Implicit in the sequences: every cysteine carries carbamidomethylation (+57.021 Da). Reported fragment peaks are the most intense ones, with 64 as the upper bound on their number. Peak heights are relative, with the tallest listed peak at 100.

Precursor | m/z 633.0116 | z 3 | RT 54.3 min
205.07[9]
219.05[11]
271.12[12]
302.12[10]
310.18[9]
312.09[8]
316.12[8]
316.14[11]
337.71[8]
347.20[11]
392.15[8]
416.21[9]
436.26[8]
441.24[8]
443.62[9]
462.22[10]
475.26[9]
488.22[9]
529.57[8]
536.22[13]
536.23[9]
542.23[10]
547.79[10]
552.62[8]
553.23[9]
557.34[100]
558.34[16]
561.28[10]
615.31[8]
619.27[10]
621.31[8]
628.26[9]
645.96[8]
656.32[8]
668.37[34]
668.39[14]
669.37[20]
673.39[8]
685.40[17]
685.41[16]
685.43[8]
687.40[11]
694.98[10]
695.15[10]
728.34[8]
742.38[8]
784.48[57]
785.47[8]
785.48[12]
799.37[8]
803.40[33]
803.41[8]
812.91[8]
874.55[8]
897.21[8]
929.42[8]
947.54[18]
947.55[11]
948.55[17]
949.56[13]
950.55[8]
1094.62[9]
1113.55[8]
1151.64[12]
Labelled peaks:
ion	m/z
y3+	347.20
y5+	557.34
y6+	685.40
y7+	784.48
y8+	947.54
y9+	1094.62
y9++	547.79
y10+	1151.64
y13++	742.38
b3+	316.14
b8+	803.40
b10+	1113.55
y6-NH3+	668.37
b6-H2O+	615.31
b7-H2O+	728.34
y5+ 13C	558.34
Ranked matches: {"LAMVAM(ox)LGFYVQPLVTK": "80%", "LAM(ox)VAMLGFYVQPLVTK": "15%"}
The doubt is over which residue is modified.
Observed mass: 1896.013 Da

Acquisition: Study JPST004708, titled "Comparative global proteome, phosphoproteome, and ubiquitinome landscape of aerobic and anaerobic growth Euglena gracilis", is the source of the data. The sample originates from Euglena gracilis. The sample: strain: NIES-48; material: cells; treatment: anaerobic (sealed, dark, no shaking, 2 days); medium: nitrogen-free modified Cramer-Myers medium pH 3.5; extract: K-epsilon-GG ubiquitin remnant peptide enrichment; method: timsTOF HT, 60 min gradient, DDA. The protease here was trypsin. Fragments were measured at unit resolution, so match them within 0.5 m/z.